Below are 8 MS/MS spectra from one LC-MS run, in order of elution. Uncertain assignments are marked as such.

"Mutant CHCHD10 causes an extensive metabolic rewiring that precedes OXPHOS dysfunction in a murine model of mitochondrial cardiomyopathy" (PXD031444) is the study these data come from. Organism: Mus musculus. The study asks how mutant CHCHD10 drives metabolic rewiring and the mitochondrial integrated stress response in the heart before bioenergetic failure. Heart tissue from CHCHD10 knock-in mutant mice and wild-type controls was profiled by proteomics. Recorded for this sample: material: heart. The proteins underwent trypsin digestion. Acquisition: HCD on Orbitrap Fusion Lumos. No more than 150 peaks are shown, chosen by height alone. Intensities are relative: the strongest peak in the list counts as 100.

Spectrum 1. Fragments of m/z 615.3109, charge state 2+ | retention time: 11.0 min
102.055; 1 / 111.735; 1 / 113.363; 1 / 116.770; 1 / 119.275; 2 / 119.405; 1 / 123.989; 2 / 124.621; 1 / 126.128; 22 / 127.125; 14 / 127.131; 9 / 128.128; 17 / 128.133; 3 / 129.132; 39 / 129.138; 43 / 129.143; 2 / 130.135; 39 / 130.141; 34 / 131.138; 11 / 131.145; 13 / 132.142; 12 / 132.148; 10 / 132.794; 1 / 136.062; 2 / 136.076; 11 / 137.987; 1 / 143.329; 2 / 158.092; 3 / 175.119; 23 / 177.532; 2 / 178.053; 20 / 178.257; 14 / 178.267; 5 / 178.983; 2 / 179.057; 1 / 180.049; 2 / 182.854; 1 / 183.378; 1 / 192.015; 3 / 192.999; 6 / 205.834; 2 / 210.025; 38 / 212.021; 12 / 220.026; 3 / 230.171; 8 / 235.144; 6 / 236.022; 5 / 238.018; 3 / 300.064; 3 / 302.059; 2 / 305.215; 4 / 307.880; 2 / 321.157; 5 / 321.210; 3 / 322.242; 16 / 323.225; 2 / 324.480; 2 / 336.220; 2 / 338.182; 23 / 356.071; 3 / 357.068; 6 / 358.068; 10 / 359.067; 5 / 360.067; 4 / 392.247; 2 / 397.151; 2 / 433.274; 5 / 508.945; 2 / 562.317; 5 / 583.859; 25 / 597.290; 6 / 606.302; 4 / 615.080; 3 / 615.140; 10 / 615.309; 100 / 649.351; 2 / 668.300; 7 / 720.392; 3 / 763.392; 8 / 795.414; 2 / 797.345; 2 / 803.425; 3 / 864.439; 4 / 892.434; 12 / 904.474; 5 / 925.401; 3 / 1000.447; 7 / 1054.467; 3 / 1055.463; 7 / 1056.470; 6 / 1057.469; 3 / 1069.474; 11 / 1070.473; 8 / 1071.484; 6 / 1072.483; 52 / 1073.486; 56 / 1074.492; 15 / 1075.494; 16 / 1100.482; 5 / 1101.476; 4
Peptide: [+304.2071]-QESNEYR, 0.99
Precursor mass error: +5.2 ppm
Matched intensity: 51%
Organism: Mus musculus
Identified fragments: 102.055 E immonium | 126.128 reporter ion | 127.125 reporter ion | 127.131 reporter ion | 128.128 reporter ion | 128.133 reporter ion | 129.132 reporter ion | 129.138 reporter ion | 129.143 reporter ion | 130.135 reporter ion | 130.141 reporter ion | 131.138 reporter ion | 131.145 reporter ion | 132.142 reporter ion | 132.148 reporter ion | 136.076 Y immonium | 158.092 y1-NH3 | 175.119 y1 | 305.215 intact tag | 321.157 y2-NH3 | 338.182 y2 | 433.274 b1 | 562.317 b2 | 606.302 precursor-H2O²⁺ | 615.309 precursor²⁺ | 649.351 b3 | 668.300 y5 | 763.392 b4 | 797.345 y6 | 864.439 a5 | 892.434 b5

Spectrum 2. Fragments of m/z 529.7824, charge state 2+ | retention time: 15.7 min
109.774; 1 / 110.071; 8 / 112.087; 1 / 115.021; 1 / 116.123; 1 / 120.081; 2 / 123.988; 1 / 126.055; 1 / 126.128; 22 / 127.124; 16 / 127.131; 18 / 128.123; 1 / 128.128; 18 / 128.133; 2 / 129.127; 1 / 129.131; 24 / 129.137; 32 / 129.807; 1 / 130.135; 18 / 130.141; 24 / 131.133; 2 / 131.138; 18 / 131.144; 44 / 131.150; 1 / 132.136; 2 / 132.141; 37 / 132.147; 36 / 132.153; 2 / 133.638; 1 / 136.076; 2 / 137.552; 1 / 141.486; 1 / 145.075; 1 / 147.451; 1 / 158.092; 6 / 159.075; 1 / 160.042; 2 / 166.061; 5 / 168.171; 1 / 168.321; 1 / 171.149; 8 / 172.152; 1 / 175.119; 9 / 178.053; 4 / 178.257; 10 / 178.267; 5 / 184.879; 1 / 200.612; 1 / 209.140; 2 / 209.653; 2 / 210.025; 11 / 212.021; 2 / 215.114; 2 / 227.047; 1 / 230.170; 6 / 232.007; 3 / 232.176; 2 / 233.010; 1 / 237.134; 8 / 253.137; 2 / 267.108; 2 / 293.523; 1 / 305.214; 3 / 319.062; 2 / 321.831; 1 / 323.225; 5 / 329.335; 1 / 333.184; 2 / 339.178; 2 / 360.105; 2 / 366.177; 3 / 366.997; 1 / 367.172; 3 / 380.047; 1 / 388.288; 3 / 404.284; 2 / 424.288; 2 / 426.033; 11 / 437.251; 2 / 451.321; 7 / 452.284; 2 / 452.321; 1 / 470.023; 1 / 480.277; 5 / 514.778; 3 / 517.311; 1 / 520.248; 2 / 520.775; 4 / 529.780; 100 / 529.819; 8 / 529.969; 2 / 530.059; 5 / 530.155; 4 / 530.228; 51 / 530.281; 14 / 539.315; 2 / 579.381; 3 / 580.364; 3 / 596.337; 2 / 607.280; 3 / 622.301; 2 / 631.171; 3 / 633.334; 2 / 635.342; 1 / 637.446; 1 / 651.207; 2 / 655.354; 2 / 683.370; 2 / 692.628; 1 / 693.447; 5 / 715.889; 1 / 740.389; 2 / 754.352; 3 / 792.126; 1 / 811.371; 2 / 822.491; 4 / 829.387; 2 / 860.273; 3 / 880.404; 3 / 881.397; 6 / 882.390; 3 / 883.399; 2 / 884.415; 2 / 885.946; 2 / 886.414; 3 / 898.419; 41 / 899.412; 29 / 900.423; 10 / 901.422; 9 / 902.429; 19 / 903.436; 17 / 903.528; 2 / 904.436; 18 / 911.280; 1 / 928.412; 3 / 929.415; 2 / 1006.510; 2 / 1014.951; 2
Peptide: [+304.2071]-FSGSGSGR, 0.90
Precursor mass error: +2.4 ppm
Matched intensity: 50%
Identified fragments: 112.087 R-NH3 immonium | 120.081 F immonium | 126.128 reporter ion | 127.124 reporter ion | 127.131 reporter ion | 128.123 reporter ion | 128.128 reporter ion | 128.133 reporter ion | 129.127 reporter ion | 129.131 reporter ion | 129.137 reporter ion | 130.135 reporter ion | 130.141 reporter ion | 131.133 reporter ion | 131.138 reporter ion | 131.144 reporter ion | 131.150 reporter ion | 132.136 reporter ion | 132.141 reporter ion | 132.147 reporter ion | 132.153 reporter ion | 158.092 y1-NH3 | 175.119 y1 | 215.114 y2-NH3 | 305.214 intact tag | 424.288 a1 | 452.284 b1 | 520.248 y6 | 520.775 precursor-H2O²⁺ | 529.780 precursor²⁺ | 539.315 b2 | 596.337 b3 | 607.280 y7 | 683.370 b4 | 740.389 b5

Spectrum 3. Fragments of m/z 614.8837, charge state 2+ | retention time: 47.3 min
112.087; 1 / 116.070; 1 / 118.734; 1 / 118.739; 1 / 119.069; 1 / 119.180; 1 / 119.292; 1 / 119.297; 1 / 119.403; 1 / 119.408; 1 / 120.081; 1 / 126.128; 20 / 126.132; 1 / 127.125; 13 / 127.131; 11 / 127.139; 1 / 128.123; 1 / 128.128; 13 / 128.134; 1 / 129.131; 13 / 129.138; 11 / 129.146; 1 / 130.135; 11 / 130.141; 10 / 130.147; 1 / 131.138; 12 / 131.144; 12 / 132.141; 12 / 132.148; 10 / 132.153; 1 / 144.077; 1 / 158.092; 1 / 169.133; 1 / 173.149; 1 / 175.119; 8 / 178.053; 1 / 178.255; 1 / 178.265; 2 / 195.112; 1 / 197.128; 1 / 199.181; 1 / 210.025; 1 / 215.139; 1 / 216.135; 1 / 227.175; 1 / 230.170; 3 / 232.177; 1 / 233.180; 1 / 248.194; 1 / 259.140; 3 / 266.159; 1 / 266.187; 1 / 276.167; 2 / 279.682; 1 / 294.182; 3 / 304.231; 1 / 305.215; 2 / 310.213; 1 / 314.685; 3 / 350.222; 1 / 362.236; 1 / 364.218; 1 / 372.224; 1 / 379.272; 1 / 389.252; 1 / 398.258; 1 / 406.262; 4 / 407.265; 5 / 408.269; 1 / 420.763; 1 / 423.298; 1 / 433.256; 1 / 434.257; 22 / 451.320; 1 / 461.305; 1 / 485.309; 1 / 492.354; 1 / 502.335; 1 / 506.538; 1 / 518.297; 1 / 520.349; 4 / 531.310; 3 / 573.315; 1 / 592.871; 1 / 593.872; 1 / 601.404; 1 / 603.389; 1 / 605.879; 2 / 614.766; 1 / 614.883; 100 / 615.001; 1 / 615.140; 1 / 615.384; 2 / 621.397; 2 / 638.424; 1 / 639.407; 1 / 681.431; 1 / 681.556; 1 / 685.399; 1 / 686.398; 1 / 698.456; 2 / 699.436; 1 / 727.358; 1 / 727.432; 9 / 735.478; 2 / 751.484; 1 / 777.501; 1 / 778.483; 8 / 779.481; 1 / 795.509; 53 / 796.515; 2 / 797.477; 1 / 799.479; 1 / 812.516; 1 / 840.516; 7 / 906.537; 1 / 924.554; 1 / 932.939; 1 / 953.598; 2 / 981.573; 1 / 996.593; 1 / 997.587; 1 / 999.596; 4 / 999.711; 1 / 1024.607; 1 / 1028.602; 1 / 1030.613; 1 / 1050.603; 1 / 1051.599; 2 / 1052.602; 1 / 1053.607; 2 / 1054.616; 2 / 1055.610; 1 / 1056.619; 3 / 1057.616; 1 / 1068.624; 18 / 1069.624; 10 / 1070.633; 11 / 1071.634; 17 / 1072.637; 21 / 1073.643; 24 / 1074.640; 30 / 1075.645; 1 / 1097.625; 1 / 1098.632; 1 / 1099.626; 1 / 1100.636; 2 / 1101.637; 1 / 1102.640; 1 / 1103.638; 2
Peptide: [+304.2071]-EPPVLITR, 0.99
Precursor mass error: +1.4 ppm
Matched intensity: 67%
Organism: Mus musculus
Identified fragments: 112.087 R-NH3 immonium | 126.128 reporter ion | 126.132 reporter ion | 127.125 reporter ion | 127.131 reporter ion | 127.139 reporter ion | 128.123 reporter ion | 128.128 reporter ion | 128.134 reporter ion | 129.131 reporter ion | 129.138 reporter ion | 129.146 reporter ion | 130.135 reporter ion | 130.141 reporter ion | 130.147 reporter ion | 131.138 reporter ion | 131.144 reporter ion | 132.141 reporter ion | 132.148 reporter ion | 132.153 reporter ion | 158.092 y1-NH3 | 169.133 int PV-CO | 175.119 y1 | 195.112 int PP | 197.128 int PV | 199.181 int LI-CO | 215.139 int IT | 227.175 int LI | 259.140 y2-NH3 | 276.167 y2 | 294.182 int PPV | 305.215 intact tag | 310.213 int PVL | 372.224 y3-NH3 | 389.252 y3 | 398.258 y7²⁺ | 406.262 a1 | 407.265 int PPVL | 408.269 int PPVL 13C | 423.298 int PVLI | 434.257 b1 | 485.309 y4-NH3 | 502.335 y4 | 520.349 int PPVLI | 531.310 b2 | 601.404 y5 | 605.879 precursor-H2O²⁺ | 614.883 precursor²⁺ | 615.384 precursor²⁺ 13C | 621.397 int PPVLIT | 681.431 y6-NH3 | 698.456 y6 | 699.436 a4 | 727.432 b4 | 777.501 y7-H2O | 778.483 y7-NH3 | 779.481 y7-NH3 13C | 795.509 y7 | 796.515 y7 13C | 812.516 a5 | 840.516 b5 | 953.598 b6

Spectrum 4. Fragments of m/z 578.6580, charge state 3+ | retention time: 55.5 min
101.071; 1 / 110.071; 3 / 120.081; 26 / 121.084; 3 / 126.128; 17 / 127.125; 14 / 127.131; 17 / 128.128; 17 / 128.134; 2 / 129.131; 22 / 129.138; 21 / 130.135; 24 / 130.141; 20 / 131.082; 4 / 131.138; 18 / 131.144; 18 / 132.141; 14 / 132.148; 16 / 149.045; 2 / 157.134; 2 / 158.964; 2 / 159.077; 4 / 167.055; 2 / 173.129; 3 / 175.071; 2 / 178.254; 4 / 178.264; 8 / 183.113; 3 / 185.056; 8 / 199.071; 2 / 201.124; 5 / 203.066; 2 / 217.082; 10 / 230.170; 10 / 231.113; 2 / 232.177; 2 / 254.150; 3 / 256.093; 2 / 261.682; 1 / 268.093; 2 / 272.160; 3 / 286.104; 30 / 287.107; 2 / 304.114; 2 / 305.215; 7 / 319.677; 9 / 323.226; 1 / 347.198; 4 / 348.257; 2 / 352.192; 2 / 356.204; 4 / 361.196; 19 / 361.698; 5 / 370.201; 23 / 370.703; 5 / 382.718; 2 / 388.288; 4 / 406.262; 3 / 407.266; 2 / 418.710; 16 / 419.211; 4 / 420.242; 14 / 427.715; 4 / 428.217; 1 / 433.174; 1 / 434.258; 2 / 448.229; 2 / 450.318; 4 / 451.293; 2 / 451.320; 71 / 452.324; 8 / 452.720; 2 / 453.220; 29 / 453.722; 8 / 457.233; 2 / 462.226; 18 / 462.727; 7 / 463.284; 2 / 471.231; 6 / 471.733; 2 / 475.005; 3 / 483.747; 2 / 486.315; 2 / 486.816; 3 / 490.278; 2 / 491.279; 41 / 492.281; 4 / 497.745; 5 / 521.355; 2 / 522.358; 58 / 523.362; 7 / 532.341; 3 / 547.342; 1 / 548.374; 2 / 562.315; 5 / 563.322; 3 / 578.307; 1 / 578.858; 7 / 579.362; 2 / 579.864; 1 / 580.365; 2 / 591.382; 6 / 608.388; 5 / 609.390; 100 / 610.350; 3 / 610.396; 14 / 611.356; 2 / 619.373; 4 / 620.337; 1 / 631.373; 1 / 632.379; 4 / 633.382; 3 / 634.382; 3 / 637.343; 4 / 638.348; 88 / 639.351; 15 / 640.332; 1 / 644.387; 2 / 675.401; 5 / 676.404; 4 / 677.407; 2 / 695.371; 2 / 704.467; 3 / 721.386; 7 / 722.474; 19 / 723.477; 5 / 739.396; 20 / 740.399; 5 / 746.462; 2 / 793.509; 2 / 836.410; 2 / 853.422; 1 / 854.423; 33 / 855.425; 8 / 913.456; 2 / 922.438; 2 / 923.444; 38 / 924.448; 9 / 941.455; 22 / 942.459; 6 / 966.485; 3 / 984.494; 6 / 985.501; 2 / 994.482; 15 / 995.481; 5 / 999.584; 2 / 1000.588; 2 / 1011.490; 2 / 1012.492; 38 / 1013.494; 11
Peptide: [+304.2071]-DAFTDSALSAK[+304.2071], 0.99
Precursor mass error: +1.7 ppm
Matched intensity: 76%
Organism: Mus musculus
Identified fragments: 120.081 F immonium | 121.084 F immonium 13C | 126.128 reporter ion | 127.125 reporter ion | 127.131 reporter ion | 128.128 reporter ion | 128.134 reporter ion | 129.131 reporter ion | 129.138 reporter ion | 130.135 reporter ion | 130.141 reporter ion | 131.082 int SA-CO | 131.138 reporter ion | 131.144 reporter ion | 132.141 reporter ion | 132.148 reporter ion | 159.077 int SA | 173.129 int LS-CO | 175.071 int DS-CO | 183.113 int LS-H2O | 185.056 int DS-H2O | 199.071 int TD-H2O | 201.124 int LS | 203.066 int DS | 217.082 int TD | 254.150 int SAL-H2O | 261.682 y2²⁺ | 272.160 int SAL | 286.104 int TDS-H2O | 287.107 int TDS-H2O 13C | 304.114 int TDS | 305.215 intact tag | 420.242 b1 | 451.320 y1 | 452.324 y1 13C | 463.284 a2 | 491.279 b2 | 492.281 b2 13C | 522.358 y2 | 523.362 y2 13C | 591.382 y3-H2O | 609.390 y3 | 610.350 a3 | 610.396 y3 13C | 611.356 a3 13C | 620.337 b3-H2O | 638.348 b3 | 639.351 b3 13C | 704.467 y4-H2O | 721.386 b4-H2O | 722.474 y4 | 723.477 y4 13C | 739.396 b4 | 740.399 b4 13C | 793.509 y5 | 836.410 b5-H2O | 854.423 b5 | 855.425 b5 13C | 913.456 a6 | 923.444 b6-H2O | 924.448 b6-H2O 13C | 941.455 b6 | 942.459 b6 13C | 984.494 a7 | 985.501 a7 13C | 994.482 b7-H2O | 995.481 b7-H2O 13C | 1012.492 b7 | 1013.494 b7 13C

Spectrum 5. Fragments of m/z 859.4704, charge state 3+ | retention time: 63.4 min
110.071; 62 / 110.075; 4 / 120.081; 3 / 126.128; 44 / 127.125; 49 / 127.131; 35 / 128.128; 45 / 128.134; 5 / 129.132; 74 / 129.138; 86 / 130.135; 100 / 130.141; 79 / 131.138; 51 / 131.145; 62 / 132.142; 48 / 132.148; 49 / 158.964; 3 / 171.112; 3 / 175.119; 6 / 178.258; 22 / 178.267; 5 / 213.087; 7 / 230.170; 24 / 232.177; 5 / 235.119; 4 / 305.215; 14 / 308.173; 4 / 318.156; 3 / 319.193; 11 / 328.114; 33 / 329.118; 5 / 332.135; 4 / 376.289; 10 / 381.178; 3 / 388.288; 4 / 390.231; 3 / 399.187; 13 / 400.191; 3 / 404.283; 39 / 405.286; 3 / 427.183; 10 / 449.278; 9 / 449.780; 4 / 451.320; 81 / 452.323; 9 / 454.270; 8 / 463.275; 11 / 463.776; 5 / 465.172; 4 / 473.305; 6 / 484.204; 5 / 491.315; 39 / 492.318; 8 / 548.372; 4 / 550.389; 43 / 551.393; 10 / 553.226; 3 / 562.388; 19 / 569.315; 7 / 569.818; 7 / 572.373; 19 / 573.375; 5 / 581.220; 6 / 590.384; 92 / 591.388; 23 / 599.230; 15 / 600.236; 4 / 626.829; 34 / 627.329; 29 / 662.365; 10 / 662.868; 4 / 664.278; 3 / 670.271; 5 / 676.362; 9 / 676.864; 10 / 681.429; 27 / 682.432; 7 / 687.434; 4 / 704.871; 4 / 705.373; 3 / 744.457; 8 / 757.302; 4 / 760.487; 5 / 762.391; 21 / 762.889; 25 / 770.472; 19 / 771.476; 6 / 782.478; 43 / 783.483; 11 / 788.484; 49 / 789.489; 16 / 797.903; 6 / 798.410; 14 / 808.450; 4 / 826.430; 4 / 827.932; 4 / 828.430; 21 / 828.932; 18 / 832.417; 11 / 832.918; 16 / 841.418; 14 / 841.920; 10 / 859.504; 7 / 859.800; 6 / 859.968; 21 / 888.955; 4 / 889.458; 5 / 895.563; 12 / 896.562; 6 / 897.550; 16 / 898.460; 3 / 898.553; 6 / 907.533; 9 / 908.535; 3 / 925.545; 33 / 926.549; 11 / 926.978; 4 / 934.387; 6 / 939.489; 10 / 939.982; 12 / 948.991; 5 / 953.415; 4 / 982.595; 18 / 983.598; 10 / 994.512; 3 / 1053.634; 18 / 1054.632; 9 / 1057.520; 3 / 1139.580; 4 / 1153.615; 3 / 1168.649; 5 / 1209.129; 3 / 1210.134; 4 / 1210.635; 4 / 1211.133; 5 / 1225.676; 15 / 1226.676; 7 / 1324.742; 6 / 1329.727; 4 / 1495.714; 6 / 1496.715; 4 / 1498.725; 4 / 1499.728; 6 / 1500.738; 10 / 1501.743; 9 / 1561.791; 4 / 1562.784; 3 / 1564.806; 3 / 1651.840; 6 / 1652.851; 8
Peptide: [+304.2071]-VSVPTHPDDVGDASLTMVK[+304.2071], 0.99
Precursor mass error: +3.1 ppm
Matched intensity: 83%
Organism: Mus musculus
Identified fragments: 110.071 H immonium | 126.128 reporter ion | 127.125 reporter ion | 127.131 reporter ion | 128.128 reporter ion | 128.134 reporter ion | 129.132 reporter ion | 129.138 reporter ion | 130.135 reporter ion | 130.141 reporter ion | 131.138 reporter ion | 131.145 reporter ion | 132.142 reporter ion | 132.148 reporter ion | 213.087 int PD | 235.119 int HP | 305.215 intact tag | 328.114 int PDD | 329.118 int PDD 13C | 376.289 a1 | 404.283 b1 | 405.286 b1 13C | 427.183 int PDDV | 451.320 y1 | 452.323 y1 13C | 454.270 b6-H2O²⁺ | 463.275 b6²⁺ | 463.776 b6²⁺ 13C | 465.172 int HPDD | 473.305 b2-H2O | 484.204 int PDDVG | 491.315 b2 | 492.318 b2 13C | 550.389 y2 | 551.393 y2 13C | 562.388 a3 | 569.315 b8²⁺ | 569.818 b8²⁺ 13C | 572.373 b3-H2O | 573.375 b3-H2O 13C | 590.384 b3 | 591.388 b3 13C | 599.230 int PDDVGD | 600.236 int PDDVGD 13C | 626.829 b9²⁺ | 627.329 b9²⁺ 13C | 676.362 b10²⁺ | 676.864 b10²⁺ 13C | 681.429 y3 | 682.432 y3 13C | 687.434 b4 | 704.871 b11²⁺ | 705.373 b11²⁺ 13C | 760.487 a5 | 762.391 b12²⁺ | 762.889 b12²⁺ 13C | 770.472 b5-H2O | 771.476 b5-H2O 13C | 782.478 y4 | 783.483 y4 13C | 788.484 b5 | 789.489 b5 13C | 797.903 b13²⁺ | 826.430 y13²⁺ | 832.417 b14-H2O²⁺ | 832.918 b14-H2O²⁺ 13C | 841.418 b14²⁺ | 841.920 b14²⁺ 13C | 888.955 b15-H2O²⁺ | 889.458 b15-H2O²⁺ 13C | 895.563 y5 | 896.562 y5 13C | 897.550 a6 | 898.553 a6 13C | 907.533 b6-H2O | 908.535 b6-H2O 13C | 925.545 b6 | 926.549 b6 13C | 939.489 b16-H2O²⁺ | 939.982 b16-H2O²⁺ 13C | 982.595 y6 | 983.598 y6 13C | 1053.634 y7 | 1054.632 y7 13C | 1168.649 y8 | 1225.676 y9 | 1226.676 y9 13C | 1324.742 y10 | 1651.840 y13 | 1652.851 y13 13C

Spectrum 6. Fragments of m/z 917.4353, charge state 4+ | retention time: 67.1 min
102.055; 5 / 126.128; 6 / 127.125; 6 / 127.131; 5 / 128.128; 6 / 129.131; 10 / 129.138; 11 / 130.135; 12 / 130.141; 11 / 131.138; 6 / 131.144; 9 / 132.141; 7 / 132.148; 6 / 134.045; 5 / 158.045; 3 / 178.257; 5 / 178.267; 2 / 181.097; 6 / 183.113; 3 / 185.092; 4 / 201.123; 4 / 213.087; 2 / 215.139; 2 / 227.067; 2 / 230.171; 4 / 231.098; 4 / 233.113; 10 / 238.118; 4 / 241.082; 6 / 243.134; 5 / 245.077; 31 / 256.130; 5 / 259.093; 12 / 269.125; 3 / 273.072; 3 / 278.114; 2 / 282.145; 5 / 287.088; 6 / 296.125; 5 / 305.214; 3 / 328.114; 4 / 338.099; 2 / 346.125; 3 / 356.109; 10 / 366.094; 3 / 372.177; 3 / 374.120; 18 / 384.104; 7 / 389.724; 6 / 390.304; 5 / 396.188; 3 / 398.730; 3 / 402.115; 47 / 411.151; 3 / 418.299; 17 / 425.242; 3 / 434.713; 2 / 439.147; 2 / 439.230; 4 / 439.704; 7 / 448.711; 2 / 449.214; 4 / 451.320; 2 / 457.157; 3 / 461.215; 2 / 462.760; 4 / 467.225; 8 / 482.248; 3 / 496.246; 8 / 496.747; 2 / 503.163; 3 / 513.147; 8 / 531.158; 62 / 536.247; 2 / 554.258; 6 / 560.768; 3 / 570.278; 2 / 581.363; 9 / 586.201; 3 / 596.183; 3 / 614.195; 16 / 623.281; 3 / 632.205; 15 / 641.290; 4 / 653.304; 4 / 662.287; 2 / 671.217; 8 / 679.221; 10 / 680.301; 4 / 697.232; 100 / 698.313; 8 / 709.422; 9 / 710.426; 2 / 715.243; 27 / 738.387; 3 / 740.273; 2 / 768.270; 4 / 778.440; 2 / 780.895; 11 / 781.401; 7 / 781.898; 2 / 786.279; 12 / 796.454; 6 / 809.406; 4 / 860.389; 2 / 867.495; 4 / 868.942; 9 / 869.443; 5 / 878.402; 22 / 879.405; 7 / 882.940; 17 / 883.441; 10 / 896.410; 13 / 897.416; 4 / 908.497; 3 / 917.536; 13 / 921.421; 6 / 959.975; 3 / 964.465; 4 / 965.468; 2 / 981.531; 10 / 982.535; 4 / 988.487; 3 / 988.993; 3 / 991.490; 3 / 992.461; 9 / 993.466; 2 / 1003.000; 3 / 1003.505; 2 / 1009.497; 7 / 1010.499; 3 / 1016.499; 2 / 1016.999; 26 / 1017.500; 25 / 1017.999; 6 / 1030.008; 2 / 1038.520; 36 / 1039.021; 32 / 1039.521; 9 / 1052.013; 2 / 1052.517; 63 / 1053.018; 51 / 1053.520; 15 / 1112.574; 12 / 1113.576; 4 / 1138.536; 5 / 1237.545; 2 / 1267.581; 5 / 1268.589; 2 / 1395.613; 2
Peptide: [+304.2071]-LYQSAGGMPGGM[+15.9949]PGGFPGGGAPPSGGASSGPTIEEVD, 0.55
Identified fragments: 102.055 E immonium | 126.128 reporter ion | 127.125 reporter ion | 127.131 reporter ion | 128.128 reporter ion | 129.131 reporter ion | 129.138 reporter ion | 130.135 reporter ion | 130.141 reporter ion | 131.138 reporter ion | 131.144 reporter ion | 132.141 reporter ion | 132.148 reporter ion | 233.113 y2 | 305.214 intact tag | 390.304 a1 | 418.299 b1 | 581.363 b2 | 709.422 b3 | 710.426 b3 13C | 778.440 b4-H2O | 796.454 b4 | 867.495 b5 | 981.531 b7 | 982.535 b7 13C | 1112.574 b8 | 1113.576 b8 13C

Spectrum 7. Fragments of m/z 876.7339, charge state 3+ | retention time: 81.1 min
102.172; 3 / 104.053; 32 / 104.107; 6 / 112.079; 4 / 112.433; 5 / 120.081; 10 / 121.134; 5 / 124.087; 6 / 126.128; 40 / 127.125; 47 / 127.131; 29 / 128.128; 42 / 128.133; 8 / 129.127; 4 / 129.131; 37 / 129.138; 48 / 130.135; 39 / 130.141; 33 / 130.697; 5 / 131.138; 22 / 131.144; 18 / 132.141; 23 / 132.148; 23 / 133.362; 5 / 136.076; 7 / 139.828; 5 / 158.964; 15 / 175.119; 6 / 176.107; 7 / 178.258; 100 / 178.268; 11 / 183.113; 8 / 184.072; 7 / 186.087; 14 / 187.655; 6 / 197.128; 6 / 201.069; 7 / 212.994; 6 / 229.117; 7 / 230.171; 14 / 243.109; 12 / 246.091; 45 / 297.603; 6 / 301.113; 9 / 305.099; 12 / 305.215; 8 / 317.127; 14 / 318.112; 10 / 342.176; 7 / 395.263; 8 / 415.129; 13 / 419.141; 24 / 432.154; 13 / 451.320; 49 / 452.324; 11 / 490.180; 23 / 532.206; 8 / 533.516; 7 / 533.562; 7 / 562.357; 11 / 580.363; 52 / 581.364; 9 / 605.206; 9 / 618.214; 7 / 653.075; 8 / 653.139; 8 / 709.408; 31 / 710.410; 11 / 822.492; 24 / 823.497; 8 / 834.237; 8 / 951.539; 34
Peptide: [+42.0106]-MMNADMDAVDAENQVELEEK[+304.2071], 0.90
Precursor mass error: +2.8 ppm
Matched intensity: 73%
Organism: Mus musculus
Identified fragments: 104.053 M immonium | 126.128 reporter ion | 127.125 reporter ion | 127.131 reporter ion | 128.128 reporter ion | 128.133 reporter ion | 129.127 reporter ion | 129.131 reporter ion | 129.138 reporter ion | 130.135 reporter ion | 130.141 reporter ion | 131.138 reporter ion | 131.144 reporter ion | 132.141 reporter ion | 132.148 reporter ion | 186.087 int NA | 229.117 int VE | 243.109 int NQ | 246.091 int MN | 301.113 int NAD | 305.099 b2 | 305.215 intact tag | 317.127 int MNA | 318.112 int ADM | 342.176 int NQV | 419.141 b3 | 432.154 int MNAD | 451.320 y1 | 452.324 y1 13C | 490.180 b4 | 562.357 y2-H2O | 580.363 y2 | 581.364 y2 13C | 605.206 b5 | 709.408 y3 | 710.410 y3 13C | 822.492 y4 | 823.497 y4 13C | 834.237 b7-NH3 | 951.539 y5

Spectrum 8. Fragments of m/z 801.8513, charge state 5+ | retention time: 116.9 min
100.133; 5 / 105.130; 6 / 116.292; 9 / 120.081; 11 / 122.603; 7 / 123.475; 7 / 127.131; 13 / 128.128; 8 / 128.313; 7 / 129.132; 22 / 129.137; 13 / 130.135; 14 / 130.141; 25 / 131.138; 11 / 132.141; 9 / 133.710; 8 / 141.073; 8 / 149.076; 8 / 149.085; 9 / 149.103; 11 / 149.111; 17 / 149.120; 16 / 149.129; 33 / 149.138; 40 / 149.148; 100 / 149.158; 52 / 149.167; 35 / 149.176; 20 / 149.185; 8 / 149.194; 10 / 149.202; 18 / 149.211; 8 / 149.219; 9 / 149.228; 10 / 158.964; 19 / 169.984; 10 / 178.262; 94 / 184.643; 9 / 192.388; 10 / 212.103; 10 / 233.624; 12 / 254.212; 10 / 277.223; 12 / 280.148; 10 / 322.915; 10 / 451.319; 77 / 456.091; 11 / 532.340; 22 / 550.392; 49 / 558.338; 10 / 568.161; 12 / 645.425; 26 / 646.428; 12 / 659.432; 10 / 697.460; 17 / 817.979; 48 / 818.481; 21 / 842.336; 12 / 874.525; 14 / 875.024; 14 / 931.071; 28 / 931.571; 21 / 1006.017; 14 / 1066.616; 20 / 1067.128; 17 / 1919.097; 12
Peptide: [+304.2071]-NIILEEGK[+304.2071]EILVGDVGQTVDDPYTTFVK[+304.2071], 0.90
Precursor mass error: +0.5 ppm
Matched intensity: 39%
Organism: Mus musculus
Identified fragments: 120.081 F immonium | 127.131 reporter ion | 128.128 reporter ion | 129.132 reporter ion | 129.137 reporter ion | 130.135 reporter ion | 130.141 reporter ion | 131.138 reporter ion | 132.141 reporter ion | 451.319 y1 | 532.340 b2 | 550.392 y2 | 645.425 b3 | 646.428 b3 13C | 697.460 y3 | 817.979 b9²⁺ | 818.481 b9²⁺ 13C | 874.525 b10²⁺ | 875.024 b10²⁺ 13C | 931.071 b11²⁺ | 931.571 b11²⁺ 13C | 1066.616 b14²⁺